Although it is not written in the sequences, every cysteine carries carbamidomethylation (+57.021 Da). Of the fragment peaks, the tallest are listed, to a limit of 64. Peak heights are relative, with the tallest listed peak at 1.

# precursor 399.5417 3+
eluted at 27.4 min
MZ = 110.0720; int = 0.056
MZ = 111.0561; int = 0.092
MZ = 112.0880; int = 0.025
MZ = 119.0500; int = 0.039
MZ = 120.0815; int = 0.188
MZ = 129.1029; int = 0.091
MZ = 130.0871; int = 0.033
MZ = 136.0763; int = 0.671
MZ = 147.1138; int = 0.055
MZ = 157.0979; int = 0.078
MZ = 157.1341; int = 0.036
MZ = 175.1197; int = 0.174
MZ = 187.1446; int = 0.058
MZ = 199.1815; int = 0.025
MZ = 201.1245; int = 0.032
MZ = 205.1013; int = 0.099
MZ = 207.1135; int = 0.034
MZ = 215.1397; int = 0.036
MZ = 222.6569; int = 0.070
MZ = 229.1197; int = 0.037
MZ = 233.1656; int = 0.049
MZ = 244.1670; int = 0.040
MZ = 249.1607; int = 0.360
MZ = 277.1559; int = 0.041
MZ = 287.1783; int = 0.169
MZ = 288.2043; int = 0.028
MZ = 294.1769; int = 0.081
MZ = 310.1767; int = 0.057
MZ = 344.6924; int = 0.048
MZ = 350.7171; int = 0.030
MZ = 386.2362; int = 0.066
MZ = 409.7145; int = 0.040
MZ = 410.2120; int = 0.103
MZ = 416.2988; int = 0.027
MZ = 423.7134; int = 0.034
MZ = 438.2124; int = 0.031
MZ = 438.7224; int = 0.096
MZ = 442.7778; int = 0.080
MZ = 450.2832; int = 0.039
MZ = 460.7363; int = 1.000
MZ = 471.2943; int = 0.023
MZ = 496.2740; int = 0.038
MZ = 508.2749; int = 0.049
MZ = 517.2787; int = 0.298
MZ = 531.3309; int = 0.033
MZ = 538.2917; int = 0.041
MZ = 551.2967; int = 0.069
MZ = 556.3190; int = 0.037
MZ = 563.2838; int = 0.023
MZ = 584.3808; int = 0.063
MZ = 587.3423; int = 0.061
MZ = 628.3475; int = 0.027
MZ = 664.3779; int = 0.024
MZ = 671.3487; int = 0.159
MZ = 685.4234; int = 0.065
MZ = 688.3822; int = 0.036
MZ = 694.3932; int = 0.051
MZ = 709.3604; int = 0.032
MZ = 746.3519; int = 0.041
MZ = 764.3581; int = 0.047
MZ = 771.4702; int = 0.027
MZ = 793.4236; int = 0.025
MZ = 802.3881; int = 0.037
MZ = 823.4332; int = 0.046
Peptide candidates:
  YITMDELRR - 99%
PTMs: none
Formula: C51H85N15O16S
Calculated monoisotopic mass: 1195.6019 Da
Precursor error: +1.1 ppm
Explained intensity: 59%
Bond coverage: 7 of 8
Protein match: Alpha-actinin-1 (ACTN1, P12814)
Species: Homo sapiens
Neutral mass: 1195.603 Da
Order not shown by the fragments: L7-R8
Matched peaks: 175.12 is y(1); 222.66 is y(3)++; 287.18 is y(4)++; 688.38 is y(5); 344.69 is y(5)++; 410.21 is y(6)++; 460.74 is y(7)++; 517.28 is y(8)++; 277.16 is b(2); 556.32 is y(4)-NH3; 671.35 is y(5)-NH3; 802.39 is y(6)-NH3; 508.27 is y(8)-H2O++; 249.16 is a(2); 187.14 is int(IT-CO); 215.14 is int(IT); 112.09 is immonium R-NH3; 136.08 is immonium Y

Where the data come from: The analysed material came from Homo sapiens. Precursors were fragmented using HCD.